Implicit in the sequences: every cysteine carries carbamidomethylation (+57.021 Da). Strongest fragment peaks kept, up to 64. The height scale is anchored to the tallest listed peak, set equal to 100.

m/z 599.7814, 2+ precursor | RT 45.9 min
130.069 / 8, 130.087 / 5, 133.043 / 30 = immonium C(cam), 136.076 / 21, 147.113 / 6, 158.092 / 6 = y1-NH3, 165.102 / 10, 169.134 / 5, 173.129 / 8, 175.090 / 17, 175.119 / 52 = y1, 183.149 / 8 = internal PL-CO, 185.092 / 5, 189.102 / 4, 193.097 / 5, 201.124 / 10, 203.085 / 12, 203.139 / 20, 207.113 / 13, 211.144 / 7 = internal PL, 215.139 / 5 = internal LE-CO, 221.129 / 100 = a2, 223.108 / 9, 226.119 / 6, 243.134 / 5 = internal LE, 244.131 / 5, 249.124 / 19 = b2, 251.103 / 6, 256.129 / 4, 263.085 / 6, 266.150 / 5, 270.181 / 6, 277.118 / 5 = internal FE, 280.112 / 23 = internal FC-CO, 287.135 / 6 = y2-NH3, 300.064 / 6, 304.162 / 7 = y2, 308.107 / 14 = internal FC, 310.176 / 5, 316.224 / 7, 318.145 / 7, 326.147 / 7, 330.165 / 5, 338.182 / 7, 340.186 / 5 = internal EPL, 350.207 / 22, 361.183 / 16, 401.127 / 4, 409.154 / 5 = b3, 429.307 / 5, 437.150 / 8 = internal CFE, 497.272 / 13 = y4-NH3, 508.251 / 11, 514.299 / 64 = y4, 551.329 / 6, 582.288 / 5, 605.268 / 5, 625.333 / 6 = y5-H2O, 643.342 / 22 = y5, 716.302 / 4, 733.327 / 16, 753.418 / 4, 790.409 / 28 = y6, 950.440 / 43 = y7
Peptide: TFCFEPLER (confident, 99%)
Monoisotopic mass: 1197.5488 Da
Intensity explained: 59%
Backbone bonds with an ion: 6 of 8

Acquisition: The origin of the sample is Equus caballus. The study profiles the equine synovial fluid proteome to find protein markers that separate septic from non-septic joint disease, and osteoarthritis from osteochondrosis. Synovial fluid from clinically diagnosed horses and from healthy abattoir joints was compared by label-free quantitative proteomics. The runs here cover the healthy, osteoarthritis and osteochondrosis groups. Sample details: material: synovial fluid; health: healthy; collection: post mortem, abattoir; extract: ProteoMiner low-abundance protein enrichment, on-bead tryptic digest. The peptides result from digestion with trypsin. The experiment used Q Exactive as its mass spectrometer.